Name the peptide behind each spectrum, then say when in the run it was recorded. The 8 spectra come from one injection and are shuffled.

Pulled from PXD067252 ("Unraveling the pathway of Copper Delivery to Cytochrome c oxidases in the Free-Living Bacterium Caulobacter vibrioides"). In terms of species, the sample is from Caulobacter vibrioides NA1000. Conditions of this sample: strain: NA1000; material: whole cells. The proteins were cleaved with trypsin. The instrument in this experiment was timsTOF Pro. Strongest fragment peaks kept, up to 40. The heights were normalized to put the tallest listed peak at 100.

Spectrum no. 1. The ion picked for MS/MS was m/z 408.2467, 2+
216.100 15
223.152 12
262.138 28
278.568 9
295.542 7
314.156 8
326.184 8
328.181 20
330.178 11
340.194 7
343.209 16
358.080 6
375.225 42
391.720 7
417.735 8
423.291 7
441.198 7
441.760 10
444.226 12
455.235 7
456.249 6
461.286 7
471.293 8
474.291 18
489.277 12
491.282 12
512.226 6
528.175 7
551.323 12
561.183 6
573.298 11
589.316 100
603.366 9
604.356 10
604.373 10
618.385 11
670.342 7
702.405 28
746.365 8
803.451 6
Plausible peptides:
#1 LLDVLDK (99%)
Interpreted peaks: [(262.138, "y2"), (375.225, "y3"), (474.291, "y4"), (589.316, "y5"), (702.405, "y6")]
Retention time: 34.2 min

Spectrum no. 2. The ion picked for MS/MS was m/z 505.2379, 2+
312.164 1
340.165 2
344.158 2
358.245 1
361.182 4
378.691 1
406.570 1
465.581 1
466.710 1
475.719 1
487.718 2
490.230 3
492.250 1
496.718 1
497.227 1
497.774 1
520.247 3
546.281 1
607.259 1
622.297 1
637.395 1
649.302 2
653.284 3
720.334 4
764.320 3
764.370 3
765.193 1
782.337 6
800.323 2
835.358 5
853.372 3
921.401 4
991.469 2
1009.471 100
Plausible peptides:
#1 AREYEADR (99%)
Interpreted peaks: [(361.182, "y3"), (490.230, "y4"), (653.284, "y5"), (782.337, "y6"), (520.247, "b4"), (649.302, "b5"), (720.334, "b6"), (835.358, "b7"), (344.158, "y3-17"), (764.320, "y6-18"), (921.401, "y7-17"), (340.165, "b3-17"), (496.718, "precursor-17^2"), (1009.471, "precursor")]
Retention time: 10.7 min

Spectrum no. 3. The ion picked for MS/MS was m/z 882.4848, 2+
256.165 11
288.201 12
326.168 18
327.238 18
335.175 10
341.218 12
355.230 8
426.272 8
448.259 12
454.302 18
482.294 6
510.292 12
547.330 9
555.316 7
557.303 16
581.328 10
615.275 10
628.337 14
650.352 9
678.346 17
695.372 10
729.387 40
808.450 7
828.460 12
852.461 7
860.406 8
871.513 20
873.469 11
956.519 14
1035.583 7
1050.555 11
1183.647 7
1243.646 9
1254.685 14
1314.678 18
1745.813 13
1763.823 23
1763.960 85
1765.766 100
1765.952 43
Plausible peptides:
#1 PLDIAANIQVTAPVEGR (99%)
Interpreted peaks: [(557.303, "y5"), (628.337, "y6"), (729.387, "y7"), (828.460, "y8"), (956.519, "y9"), (1183.647, "y11"), (1254.685, "y12"), (326.168, "b3"), (510.292, "b5"), (581.328, "b6"), (695.372, "b7"), (808.450, "b8"), (1035.583, "b10"), (678.346, "b7-17"), (482.294, "a5"), (873.469, "precursor-18^2"), (1763.960, "precursor"), (256.165, "internal IAA"), (341.218, "internal IQV")]
Retention time: 39.2 min

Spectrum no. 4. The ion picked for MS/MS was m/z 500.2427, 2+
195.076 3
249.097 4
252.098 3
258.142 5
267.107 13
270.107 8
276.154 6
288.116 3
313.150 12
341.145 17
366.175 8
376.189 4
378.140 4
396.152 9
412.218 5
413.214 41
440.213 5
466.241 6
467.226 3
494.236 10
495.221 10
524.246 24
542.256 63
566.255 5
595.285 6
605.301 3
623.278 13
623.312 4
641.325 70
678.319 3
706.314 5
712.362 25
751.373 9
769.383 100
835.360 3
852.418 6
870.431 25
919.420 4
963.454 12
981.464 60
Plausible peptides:
#1 ETGAVEHEK (99%)
Interpreted peaks: [(276.154, "y2"), (413.214, "y3"), (542.256, "y4"), (641.325, "y5"), (712.362, "y6"), (769.383, "y7"), (870.431, "y8"), (288.116, "b3"), (258.142, "y2-18"), (524.246, "y4-18"), (623.312, "y5-18"), (751.373, "y7-18"), (376.189, "y7-18^2"), (852.418, "y8-18"), (270.107, "b3-18"), (341.145, "b4-18"), (440.213, "b5-18"), (706.314, "b7-18"), (835.360, "b8-18"), (249.097, "internal EH-18"), (267.107, "internal EH"), (366.175, "internal VEH"), (378.140, "internal EHE-18"), (396.152, "internal EHE"), (495.221, "internal VEHE")]
Retention time: 5.9 min

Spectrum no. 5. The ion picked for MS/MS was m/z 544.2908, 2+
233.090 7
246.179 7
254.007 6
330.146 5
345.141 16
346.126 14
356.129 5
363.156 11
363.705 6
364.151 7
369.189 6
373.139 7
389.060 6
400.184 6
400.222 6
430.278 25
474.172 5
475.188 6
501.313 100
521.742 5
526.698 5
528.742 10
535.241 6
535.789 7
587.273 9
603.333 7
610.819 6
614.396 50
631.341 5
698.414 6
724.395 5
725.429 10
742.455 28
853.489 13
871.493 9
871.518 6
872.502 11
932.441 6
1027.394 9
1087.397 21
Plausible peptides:
#1 TDEQIAAALR (99%)
Interpreted peaks: [(430.278, "y4"), (501.313, "y5"), (614.396, "y6"), (742.455, "y7"), (871.493, "y8"), (346.126, "b3"), (587.273, "b5"), (725.429, "y7-17"), (853.489, "y8-18")]
Retention time: 28.4 min

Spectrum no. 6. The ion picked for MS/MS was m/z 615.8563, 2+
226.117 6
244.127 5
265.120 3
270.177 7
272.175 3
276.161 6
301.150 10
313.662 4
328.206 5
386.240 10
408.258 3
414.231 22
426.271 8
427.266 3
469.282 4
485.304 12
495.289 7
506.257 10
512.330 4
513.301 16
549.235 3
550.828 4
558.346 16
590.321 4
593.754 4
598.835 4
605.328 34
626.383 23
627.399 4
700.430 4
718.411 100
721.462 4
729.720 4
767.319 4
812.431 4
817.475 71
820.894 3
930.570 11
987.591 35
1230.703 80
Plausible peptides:
#1 DKGLVLVTETR (99%)
Interpreted peaks: [(276.161, "y2"), (506.257, "y4"), (605.328, "y5"), (718.411, "y6"), (817.475, "y7"), (930.570, "y8"), (987.591, "y9"), (558.346, "y10^2"), (244.127, "b2"), (301.150, "b3"), (414.231, "b4"), (513.301, "b5"), (626.383, "b6"), (226.117, "b2-18"), (495.289, "b5-18"), (386.240, "a4"), (485.304, "a5"), (1230.703, "precursor")]
Retention time: 29.2 min

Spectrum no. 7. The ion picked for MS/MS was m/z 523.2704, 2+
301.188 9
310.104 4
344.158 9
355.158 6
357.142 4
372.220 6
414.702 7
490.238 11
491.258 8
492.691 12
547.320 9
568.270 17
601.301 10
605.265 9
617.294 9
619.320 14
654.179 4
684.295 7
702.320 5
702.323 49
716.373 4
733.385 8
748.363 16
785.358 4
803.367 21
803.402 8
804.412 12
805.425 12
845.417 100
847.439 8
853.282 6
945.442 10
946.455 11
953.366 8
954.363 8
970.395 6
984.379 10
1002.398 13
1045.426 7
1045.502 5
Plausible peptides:
#1 VTPEQAAAMK (99%)
Interpreted peaks: [(491.258, "y5"), (619.320, "y6"), (748.363, "y7"), (845.417, "y8"), (946.455, "y9"), (414.702, "y8-17^2"), (355.158, "internal PEQ"), (568.270, "internal PEQAAA")]
Retention time: 20.3 min

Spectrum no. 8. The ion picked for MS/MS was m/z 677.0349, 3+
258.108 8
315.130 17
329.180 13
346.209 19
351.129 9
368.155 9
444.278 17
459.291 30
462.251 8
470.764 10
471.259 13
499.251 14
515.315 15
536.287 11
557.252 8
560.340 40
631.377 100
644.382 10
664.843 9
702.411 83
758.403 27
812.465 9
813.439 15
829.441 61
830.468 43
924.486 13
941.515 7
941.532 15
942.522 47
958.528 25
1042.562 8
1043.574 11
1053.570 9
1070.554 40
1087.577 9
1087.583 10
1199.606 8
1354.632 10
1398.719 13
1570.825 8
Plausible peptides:
#1 KTTIAQDALEQQAATLQAK (99%)
Interpreted peaks: [(346.209, "y3"), (459.291, "y4"), (560.340, "y5"), (631.377, "y6"), (702.411, "y7"), (830.468, "y8"), (958.528, "y9"), (1087.577, "y10"), (444.278, "b4"), (515.315, "b5"), (758.403, "b7"), (829.441, "b8"), (942.522, "b9"), (536.287, "b10^2"), (1199.606, "b11"), (1398.719, "b13"), (1570.825, "b15"), (329.180, "y3-17"), (812.465, "y8-18"), (813.439, "y8-17"), (941.515, "y9-17"), (470.764, "y9-18^2"), (471.259, "y9-17^2"), (1070.554, "y10-17"), (1053.570, "b10-18"), (258.108, "internal EQ"), (315.130, "internal AQD"), (499.251, "internal LEQQ")]
Retention time: 32.7 min